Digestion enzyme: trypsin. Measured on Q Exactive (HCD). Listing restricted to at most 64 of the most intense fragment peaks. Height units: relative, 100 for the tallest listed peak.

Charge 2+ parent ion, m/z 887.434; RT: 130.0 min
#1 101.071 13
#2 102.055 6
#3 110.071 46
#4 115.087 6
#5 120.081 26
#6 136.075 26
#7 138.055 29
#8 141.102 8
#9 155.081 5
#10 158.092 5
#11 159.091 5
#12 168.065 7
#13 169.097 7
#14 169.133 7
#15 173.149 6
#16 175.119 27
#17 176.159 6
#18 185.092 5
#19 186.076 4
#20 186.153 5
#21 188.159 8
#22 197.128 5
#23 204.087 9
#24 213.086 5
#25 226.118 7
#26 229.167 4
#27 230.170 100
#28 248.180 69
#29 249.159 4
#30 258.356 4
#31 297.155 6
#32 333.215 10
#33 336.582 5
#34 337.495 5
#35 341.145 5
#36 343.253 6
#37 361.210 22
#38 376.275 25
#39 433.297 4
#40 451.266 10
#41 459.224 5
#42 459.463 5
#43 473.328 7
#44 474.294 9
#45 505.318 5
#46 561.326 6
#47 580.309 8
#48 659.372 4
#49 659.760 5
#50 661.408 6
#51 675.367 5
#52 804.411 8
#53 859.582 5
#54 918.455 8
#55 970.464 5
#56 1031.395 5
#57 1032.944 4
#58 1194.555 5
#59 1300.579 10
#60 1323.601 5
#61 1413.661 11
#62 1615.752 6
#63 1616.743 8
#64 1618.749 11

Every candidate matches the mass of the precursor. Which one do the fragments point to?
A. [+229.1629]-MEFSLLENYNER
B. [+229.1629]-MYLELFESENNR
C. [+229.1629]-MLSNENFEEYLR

[+229.1629]-MLSNENFEEYLR (C). Ion matches (b and y): 3 for A, 3 for B and 14 for C.

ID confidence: almost certain, 99%
Interpreted peaks:
230.17  cleaved tag
175.12  y1
136.08  imm Y
120.08  imm F
361.21  b1
1413.66  y11
333.22  a1
1300.58  y10
451.27  y3
474.29  b2
918.46  b6
804.41  b5
580.31  y4
102.06  imm E
561.33  b3
158.09  y1-NH3
1323.60  b9
970.46  y7
1194.56  b8
675.37  b4